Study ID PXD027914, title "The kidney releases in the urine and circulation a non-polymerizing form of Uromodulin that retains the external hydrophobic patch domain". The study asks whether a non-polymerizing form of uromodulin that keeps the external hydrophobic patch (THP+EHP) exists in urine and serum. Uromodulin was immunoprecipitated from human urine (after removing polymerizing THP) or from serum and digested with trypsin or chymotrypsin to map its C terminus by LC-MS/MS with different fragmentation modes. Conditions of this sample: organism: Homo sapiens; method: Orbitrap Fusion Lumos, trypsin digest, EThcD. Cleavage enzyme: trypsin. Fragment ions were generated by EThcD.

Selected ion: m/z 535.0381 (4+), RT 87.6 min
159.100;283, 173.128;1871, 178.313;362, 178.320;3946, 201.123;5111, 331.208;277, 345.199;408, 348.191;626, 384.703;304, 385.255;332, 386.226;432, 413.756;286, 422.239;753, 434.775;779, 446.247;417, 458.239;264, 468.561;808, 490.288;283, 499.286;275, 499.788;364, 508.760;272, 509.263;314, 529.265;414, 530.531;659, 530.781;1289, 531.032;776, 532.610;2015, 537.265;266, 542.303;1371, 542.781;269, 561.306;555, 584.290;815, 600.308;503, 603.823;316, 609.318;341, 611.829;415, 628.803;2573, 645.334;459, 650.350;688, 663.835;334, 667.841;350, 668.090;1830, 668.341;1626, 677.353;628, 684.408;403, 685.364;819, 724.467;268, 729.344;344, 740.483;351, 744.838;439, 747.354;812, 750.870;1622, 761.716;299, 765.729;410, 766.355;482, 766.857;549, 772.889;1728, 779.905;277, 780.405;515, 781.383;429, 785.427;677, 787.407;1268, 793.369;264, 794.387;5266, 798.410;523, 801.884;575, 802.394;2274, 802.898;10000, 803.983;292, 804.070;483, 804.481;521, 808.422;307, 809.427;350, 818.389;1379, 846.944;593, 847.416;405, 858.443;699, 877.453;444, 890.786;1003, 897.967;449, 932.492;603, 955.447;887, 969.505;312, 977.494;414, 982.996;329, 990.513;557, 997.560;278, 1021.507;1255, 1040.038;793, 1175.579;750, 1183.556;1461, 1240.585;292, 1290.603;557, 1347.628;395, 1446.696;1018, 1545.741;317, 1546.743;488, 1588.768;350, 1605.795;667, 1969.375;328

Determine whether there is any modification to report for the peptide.
Modifications to report: none.

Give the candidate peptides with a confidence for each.
* RNGTLPEFTPSEVLGHINR, 0.90

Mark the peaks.
159.100  z1
345.199  c3
384.703  b7(2+)
386.226  z3
446.247  c4
458.239  b8(2+)
508.760  b9(2+)
509.263  b9(2+) iso1
530.531  p-H2O(4+)
530.781  p-NH3(4+)
531.032  p-NH3(4+) iso1
532.610  y14(3+)
542.303  b5
561.306  y10(2+)
603.823  z11(2+)
609.318  c11(2+)
611.829  y11(2+)
677.353  z12(2+)
685.364  y12(2+)
785.427  c7
798.410  y14(2+)
808.422  c15(2+)
846.944  z15(2+)
932.492  c8
982.996  z18(2+)
990.513  c18(2+)

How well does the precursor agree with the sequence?
That is an error of +7.3 ppm, since the calculated m/z is 535.0342.